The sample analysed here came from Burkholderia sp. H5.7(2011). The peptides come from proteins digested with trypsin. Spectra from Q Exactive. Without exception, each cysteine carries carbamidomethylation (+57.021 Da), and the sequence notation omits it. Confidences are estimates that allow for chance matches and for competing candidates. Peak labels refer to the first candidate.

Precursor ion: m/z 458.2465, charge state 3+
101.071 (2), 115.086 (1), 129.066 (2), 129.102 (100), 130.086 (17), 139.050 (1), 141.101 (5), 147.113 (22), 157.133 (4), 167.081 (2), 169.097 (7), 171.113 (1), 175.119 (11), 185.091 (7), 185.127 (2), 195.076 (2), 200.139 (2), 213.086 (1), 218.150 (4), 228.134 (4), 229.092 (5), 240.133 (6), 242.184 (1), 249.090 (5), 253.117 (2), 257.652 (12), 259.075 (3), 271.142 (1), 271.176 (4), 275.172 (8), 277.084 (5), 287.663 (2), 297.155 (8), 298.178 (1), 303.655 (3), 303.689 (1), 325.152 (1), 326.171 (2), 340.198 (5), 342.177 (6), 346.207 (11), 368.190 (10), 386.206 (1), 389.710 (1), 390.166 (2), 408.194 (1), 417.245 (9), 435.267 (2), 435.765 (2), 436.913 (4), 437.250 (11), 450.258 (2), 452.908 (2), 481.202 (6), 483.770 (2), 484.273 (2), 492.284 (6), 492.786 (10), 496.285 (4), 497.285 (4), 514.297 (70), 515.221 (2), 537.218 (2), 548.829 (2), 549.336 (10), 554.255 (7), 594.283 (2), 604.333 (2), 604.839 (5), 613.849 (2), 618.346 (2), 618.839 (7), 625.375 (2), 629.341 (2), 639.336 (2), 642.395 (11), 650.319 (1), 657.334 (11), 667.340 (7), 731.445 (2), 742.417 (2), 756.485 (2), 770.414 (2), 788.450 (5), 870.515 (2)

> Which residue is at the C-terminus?
K (lysine).

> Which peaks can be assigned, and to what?
129.102	y1-18
130.086	y1-17
147.113	y1
200.139	y2-18
213.086	b2-64
218.150	y2
240.133	internal-PAA
249.090	a2
257.652	y6^2+
259.075	b2-18
275.172	y3
277.084	b2
297.155	internal-PAAG
326.171	b3-64
342.177	internal-LNN
346.207	y4
368.190	internal-PAAGA
390.166	b3
417.245	y5
435.267	y9^2+
436.913	prec-64^3+
483.770	y10-17^2+
484.273	y10-17^2+ isotope
492.284	y10^2+
514.297	y6
548.829	y11^2+
554.255	b5-64
604.333	y12-18^2+
604.839	y12-17^2+
625.375	y7-17
642.395	y7
667.340	b6-64

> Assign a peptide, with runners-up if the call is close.
* M[+15.9949]ELNNLKPAAGAK	high, 99%

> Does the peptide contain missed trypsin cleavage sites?
No.

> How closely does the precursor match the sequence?
Theoretical m/z 458.2466; mass error -0.3 ppm.

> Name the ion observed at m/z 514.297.
What appears at m/z 514.297 is y6, namely the last 6 residues (PAAGAK), charge 1+.

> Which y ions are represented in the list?
y1, y2, y3, y4, y5, y6, y7, y9, y10 and y11.